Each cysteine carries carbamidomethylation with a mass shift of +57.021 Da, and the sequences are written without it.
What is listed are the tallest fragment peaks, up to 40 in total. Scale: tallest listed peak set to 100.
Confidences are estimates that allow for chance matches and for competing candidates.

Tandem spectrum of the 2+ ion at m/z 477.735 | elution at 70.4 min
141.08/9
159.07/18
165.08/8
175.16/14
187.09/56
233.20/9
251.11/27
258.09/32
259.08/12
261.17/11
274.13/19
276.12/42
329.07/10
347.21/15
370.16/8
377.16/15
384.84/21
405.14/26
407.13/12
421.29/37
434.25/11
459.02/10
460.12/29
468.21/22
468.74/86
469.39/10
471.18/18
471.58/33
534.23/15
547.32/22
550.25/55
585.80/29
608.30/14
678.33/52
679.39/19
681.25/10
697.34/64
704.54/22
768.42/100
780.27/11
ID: GEAFEFVR [99%]
Mods: none
Elemental formula: C44H63N11O13
Monoisotopic mass: 953.4607 Da
Share of listed intensity explained: 60%
Bonds covered: 6 of 7
From protein: Mitochondrial inner membrane protease subunit (AB1Y20_011696, A0AB34II63)
Location: 89-96
Protein's organism: Prymnesium parvum
Measured neutral mass: 953.455 Da
Residues whose order the peaks leave open: G1-E2
Marked peaks:
a2: 159.07
y1: 175.16
b2: 187.09
b3: 258.09
y2: 274.13
y4 2+: 276.12
a4: 377.16
y6 2+: 384.84
b4: 405.14
y3: 421.29
p-H2O 2+: 468.74
b5: 534.23
y4: 550.25
b6: 681.25
y5: 697.34
y6: 768.42
b7: 780.27

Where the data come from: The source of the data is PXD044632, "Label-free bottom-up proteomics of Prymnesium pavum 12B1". The sample was obtained from Prymnesium parvum. Conditions of this sample: strain: 12B1; material: lyophilized cell pellet; extract: tryptic peptides (urea/SDS lysate). Proteolysis was carried out with trypsin. The peptide ions were fragmented by CID; the mass spectrometer was Orbitrap Fusion. Fragment m/z values are accurate only to about 0.5.